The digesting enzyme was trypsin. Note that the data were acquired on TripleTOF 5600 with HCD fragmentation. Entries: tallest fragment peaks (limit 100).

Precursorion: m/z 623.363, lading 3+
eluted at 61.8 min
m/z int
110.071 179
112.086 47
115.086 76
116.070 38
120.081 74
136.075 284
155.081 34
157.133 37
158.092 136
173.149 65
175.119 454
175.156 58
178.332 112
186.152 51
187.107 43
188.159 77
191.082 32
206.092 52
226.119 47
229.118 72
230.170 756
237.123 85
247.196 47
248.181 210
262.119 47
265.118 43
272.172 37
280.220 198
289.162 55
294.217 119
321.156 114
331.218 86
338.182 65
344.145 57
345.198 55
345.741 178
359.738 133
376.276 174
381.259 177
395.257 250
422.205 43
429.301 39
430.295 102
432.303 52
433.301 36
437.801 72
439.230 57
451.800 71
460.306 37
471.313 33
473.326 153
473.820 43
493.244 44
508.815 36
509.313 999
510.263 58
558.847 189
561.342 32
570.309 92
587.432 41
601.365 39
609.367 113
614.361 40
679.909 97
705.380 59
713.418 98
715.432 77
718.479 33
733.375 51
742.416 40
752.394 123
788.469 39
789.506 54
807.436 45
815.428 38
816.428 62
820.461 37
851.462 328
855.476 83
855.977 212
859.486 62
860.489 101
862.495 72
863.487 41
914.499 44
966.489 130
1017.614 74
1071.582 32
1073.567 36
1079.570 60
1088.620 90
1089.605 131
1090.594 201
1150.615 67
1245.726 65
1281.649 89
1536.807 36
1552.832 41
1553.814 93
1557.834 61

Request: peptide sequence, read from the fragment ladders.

From precursor m/z 623.363 and charge 3+, the neutral mass comes to 1867.067 Da.

y series, read from the C-terminus, beginning at water plus a proton (19.018):
y1 175.119: +156.101 = R
y2 338.182: +163.063 = Y
y3 439.230: +101.048 = T
y4 510.263: +71.033 = A
y6 752.394: +242.131 = a mass that would fit E + L/I
y7 851.462: +99.068 = V
y8 966.489: +115.027 = D
y9 1079.570: +113.081 = L/I
y10 1150.615: +71.045 = A
y11 1281.649: +131.034 = M
From the final y ion to the full peptide (MH+): 586.43 = K(+229.16) with the terminal +229.16

b ladder (N-terminus first), start = proton (1.007):
b1 587.432: +586.425 = K(+229.16) with the terminal +229.16
b3 789.506: +202.074 = a mass that would fit A + M, or D + S
b5 1017.614: +228.108 = a mass that would fit D + L/I, or E + V, or M + P
b7 1245.726: +228.112 = a mass that would fit D + L/I, or E + V, or M + P

Between the cleavages of b 1245.726 and y 752.394, by the precursor mass: 129.04 = E
Between the cleavages of b 1245.726 and y 510.263, by the precursor mass: 113.09 = L/I

Record: peptide [TMT6plex]-K[TMT6plex]MALDVEIATYR, matched; mass 1867.064 Da, calculated. The mass differences alone cannot distinguish L from I.

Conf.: high
Matched peaks:
ion	m/z
imm R-NH3	112.086
imm Y	136.075
y1-NH3	158.092
y1	175.119
internal LD	229.118
intact tag	230.170
internal TY-CO	237.123
internal TY	265.118
b1²⁺	294.217
y2-NH3	321.156
y2	338.182
internal DVE	344.145
b2²⁺	359.738
b3²⁺	395.257
y3-NH3	422.205
y3	439.230
b4²⁺	451.800
y4-NH3	493.244
b5²⁺	509.313
y4	510.263
b6²⁺	558.847
b1	587.432
b7-H2O²⁺	614.361
b8²⁺	679.909
b9²⁺	715.432
y6	752.394
b3	789.506
y7	851.462
y8	966.489
b5	1017.614
y9	1079.570
y10	1150.615
b7	1245.726
y11	1281.649